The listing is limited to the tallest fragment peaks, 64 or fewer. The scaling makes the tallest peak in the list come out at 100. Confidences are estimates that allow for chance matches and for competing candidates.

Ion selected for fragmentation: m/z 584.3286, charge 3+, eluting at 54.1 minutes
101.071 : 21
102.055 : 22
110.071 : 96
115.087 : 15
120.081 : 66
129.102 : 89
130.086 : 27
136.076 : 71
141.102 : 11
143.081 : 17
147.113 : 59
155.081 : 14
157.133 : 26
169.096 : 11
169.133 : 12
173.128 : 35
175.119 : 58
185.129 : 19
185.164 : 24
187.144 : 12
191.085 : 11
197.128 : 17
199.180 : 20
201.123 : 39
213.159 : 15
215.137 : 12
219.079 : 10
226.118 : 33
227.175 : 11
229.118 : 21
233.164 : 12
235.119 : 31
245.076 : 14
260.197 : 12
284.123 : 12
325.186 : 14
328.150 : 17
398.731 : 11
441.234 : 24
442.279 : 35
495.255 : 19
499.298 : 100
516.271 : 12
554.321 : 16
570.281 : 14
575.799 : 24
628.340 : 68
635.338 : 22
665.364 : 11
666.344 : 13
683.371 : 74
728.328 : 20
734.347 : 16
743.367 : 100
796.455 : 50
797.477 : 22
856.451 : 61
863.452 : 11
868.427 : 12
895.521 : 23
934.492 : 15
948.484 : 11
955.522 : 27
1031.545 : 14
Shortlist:
1. NKPETIIVLDEGPAVR [confident, 99%]
Molecular formula: C77H131N21O25; Monoisotopic mass: 1749.9625 Da; Explained intensity: 42%; Backbone bonds with an ion: 8 of 15; Observed mass: 1749.964 Da; Order taken from the database: N1-I6, P13-V15
Assigned peaks:
mz,ion
102.06,imm(E)
175.12,y1
226.12,b2-NH3
284.12,internal EGP
325.19,internal GPAV
328.15,internal PET
398.73,b7++
441.23,internal PETI
442.28,y4
499.30,y5
554.32,internal PETII
628.34,y6
665.36,b6-H2O
666.34,b6-NH3
683.37,b6
743.37,y7
796.46,b7
856.45,y8
895.52,b8
955.52,y9

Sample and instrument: Taxon: Drosophila melanogaster. The sample was digested using trypsin. Mass spectrometer Q Exactive, fragmentation HCD.